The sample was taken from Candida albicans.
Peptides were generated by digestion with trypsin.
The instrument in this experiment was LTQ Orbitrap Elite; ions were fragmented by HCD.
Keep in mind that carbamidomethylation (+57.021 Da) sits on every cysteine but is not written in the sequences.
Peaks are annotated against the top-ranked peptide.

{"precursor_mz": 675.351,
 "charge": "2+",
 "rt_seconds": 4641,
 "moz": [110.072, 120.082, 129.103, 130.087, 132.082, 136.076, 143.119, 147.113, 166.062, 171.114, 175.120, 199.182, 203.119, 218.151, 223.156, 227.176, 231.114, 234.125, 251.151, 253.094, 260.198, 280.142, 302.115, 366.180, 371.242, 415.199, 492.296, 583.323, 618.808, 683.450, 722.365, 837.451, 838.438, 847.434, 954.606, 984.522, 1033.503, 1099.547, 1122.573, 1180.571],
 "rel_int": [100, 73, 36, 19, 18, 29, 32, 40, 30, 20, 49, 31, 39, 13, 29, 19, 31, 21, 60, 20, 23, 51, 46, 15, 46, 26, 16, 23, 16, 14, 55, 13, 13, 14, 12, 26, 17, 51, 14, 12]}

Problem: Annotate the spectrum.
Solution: 175.120 is y1 +R, 837.451 is y7, 984.522 is y8 +F, 1099.547 is y9 +D, 618.808 is y10++ +H, 251.151 is b2 +LH, 366.180 is b3 +D, 223.156 is a2, 110.072 is immonium H, 120.082 is immonium F, 136.076 is immonium Y

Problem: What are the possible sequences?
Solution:
1. LHDFTYLVGER [99%]

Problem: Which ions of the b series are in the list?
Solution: b2 and b3.

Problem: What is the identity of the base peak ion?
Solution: m/z 110.072 represents immonium H, namely the immonium ion of histidine.